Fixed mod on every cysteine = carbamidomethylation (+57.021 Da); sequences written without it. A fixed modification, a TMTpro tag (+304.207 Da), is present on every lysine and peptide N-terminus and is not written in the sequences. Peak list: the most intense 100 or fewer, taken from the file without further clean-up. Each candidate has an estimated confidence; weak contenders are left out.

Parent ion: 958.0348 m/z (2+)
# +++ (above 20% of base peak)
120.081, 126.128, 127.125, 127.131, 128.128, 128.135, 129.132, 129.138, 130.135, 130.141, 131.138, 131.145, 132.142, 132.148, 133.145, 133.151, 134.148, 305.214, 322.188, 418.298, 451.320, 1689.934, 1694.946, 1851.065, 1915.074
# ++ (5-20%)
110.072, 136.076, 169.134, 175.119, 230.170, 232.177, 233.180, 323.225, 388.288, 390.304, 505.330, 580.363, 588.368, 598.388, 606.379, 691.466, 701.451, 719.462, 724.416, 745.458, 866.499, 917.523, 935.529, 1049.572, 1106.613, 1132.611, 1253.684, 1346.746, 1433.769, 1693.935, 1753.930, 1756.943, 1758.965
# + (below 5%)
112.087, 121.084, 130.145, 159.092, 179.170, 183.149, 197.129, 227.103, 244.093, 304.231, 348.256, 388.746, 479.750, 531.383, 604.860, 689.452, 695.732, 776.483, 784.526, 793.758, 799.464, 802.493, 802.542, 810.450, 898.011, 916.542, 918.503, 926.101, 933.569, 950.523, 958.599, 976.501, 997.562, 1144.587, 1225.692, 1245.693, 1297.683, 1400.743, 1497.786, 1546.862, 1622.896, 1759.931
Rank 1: LSTIM(ox)NW(kyn)FFK - 90%
Elemental formula: C78[13C]14H141N15[15N]4O22S | Calculated mass: 1914.0570 Da | Error: -1.0 ppm | Explained intensity: 79% | Backbone bonds with an ion: 9 of 9 | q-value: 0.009 | Neutral mass: 1914.055 Da
What each peak is: 120.081 (imm. F); 121.084 (imm. F+i); 126.128 (tag reporter); 127.125 (tag reporter); 127.131 (tag reporter); 128.128 (tag reporter); 128.135 (tag reporter); 129.132 (tag reporter); 129.138 (tag reporter); 130.135 (tag reporter); 130.141 (tag reporter); 130.145 (tag reporter); 131.138 (tag reporter); 131.145 (tag reporter); 132.142 (tag reporter); 132.148 (tag reporter); 133.145 (tag reporter); 133.151 (tag reporter); 134.148 (tag reporter); 159.092 (imm. W); 305.214 (cleaved tag); 390.304 (a1); 418.298 (b1); 451.320 (y1); 505.330 (b2); 588.368 (b3-H2O); 598.388 (y2); 606.379 (b3); 691.466 (a4); 701.451 (b4-H2O); 719.462 (b4); 745.458 (y3); 866.499 (b5); 916.542 (b6-CH4SO); 917.523 (y4-H2O); 918.503 (y4-NH3); 935.529 (y4); 1049.572 (y5); 1106.613 (b7-CH4SO); 1132.611 (y6-CH4SO); 1245.693 (y7-CH4SO); 1253.684 (b8-CH4SO); 1346.746 (y8-CH4SO); 1433.769 (y9-CH4SO); 1497.786 (y9); 1915.074 (parent)

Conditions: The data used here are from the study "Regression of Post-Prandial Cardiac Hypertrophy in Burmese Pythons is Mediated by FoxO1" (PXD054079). This one is from Python bivittatus. Sample conditions: material: heart ventricle tissue; mixed: pooled feeding timepoints (TMT multiplex). The proteins were cleaved with trypsin. What were the spectra measured on? Q Exactive HF-X. Note that fragments of known charge are reported as if singly charged.